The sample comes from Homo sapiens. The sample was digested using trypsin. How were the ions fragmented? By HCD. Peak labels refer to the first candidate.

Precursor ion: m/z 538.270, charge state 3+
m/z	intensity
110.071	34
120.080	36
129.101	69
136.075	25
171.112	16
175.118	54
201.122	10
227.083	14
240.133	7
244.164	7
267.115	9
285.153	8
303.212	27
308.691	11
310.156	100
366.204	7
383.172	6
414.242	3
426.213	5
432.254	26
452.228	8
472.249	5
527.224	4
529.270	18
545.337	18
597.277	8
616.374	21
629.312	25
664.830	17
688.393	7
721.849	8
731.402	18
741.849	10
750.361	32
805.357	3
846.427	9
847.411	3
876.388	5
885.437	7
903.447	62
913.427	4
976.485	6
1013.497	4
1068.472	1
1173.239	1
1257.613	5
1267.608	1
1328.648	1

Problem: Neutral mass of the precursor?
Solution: The m/z less the proton mass (1.00728), all multiplied by 3, is 1611.788 Da.

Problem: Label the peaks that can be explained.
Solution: 171.112 = b2, 175.118 = y1, 285.153 = b3, 303.212 = y2, 308.691 = y5^2+, 366.204 = y6^2+, 414.242 = y3-H2O, 426.213 = internal AK[+226.0776], 432.254 = y3, 452.228 = y8^2+, 527.224 = internal K[+226.0776]GD, 545.337 = y4, 597.277 = internal GNAK[+226.0776], 616.374 = y5, 629.312 = y9^2+, 664.830 = y10^2+, 721.849 = y11^2+, 731.402 = y6, 741.849 = y12-NH3^2+, 750.361 = y12^2+, 846.427 = y7, 885.437 = y8-H2O, 903.447 = y8, 1068.472 = b9, 1257.613 = y9, 1328.648 = y10

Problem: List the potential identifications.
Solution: IGNAK[+226.0776]GDDALEKR
Estimated confidence: 0.90